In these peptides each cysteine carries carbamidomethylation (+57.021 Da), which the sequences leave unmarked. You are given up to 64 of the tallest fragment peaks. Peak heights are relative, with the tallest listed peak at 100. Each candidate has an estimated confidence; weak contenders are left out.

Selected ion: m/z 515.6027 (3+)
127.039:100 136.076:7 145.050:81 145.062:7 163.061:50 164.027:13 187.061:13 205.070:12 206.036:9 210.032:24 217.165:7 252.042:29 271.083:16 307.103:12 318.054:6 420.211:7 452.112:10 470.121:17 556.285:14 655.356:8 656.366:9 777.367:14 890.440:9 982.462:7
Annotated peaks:
777.367  y(7)
556.285  b(5)
890.440  y(8)
655.356  b(6)
420.211  y(4)
Ranking:
#1 HFVTAVLDELASDK - 0.90
PTMs: none; Chemical formula: C69H109N17O23; Explained intensity: 11%; Cleavages seen: 4 of 13; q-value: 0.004; Source protein: S-methyl-5'-thioadenosine phosphorylase (AO090001000546, Q2UN10); Position in protein: 256-269; Taxon: Aspergillus oryzae; Observed mass: 1543.786 Da

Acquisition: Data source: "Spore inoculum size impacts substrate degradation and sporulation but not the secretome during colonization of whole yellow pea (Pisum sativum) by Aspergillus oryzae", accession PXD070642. Organisms in this study: Lathyrus oleraceus and Aspergillus oryzae RIB40. The study asks how spore inoculum size affects solid-state fermentation of whole yellow pea by Aspergillus oryzae, grown for 7 days. Aqueous extracts of colonized peas from different inoculum sizes were compared by secretome proteomics, alongside enzyme assays, colonization, biomass loss and sporulation. Sample details: material: aqueous extract of colonized pea; time: 7 days; medium: whole yellow pea (solid-state fermentation). Protease: trypsin. These spectra were measured on Orbitrap Exploris 480.